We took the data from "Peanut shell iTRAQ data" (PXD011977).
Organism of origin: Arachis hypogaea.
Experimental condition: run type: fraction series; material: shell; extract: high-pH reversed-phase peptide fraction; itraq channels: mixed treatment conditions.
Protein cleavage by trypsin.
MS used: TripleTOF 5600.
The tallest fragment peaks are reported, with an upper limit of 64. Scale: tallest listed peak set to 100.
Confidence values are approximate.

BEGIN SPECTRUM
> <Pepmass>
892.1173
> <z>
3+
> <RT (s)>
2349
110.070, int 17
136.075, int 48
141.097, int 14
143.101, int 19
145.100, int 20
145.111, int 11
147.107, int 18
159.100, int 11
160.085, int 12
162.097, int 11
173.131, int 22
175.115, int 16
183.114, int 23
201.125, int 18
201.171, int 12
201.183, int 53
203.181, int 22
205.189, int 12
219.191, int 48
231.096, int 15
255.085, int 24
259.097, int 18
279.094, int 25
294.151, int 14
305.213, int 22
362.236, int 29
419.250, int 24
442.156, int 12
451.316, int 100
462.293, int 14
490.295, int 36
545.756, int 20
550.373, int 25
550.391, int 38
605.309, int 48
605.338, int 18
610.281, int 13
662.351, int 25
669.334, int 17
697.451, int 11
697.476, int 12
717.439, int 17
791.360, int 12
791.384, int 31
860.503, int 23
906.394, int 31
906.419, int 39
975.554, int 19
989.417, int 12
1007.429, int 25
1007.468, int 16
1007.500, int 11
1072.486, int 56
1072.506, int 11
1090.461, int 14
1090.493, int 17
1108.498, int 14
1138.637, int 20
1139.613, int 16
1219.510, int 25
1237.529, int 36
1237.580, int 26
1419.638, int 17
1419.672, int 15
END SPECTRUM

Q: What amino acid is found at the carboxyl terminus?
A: Lysine (K)

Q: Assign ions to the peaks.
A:
- Imm-Y, 136.075
- cleaved tag, 305.213
- b1, 362.236
- b2, 419.250
- y1, 451.316
- a3, 462.293
- b3, 490.295
- y2, 550.391
- b4, 605.309
- b5, 662.351
- y3, 697.451
- b6, 791.384
- y4, 860.503
- b7, 906.419
- y5, 975.554
- b8, 1007.468
- b9-H2O, 1090.493
- b9, 1108.498
- b10, 1237.529
- b12-H2O, 1419.638

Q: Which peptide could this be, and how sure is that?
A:
#1 [iTRAQ8plex]-GGADGEDTTEVTVYDYFVK[iTRAQ8plex]	99%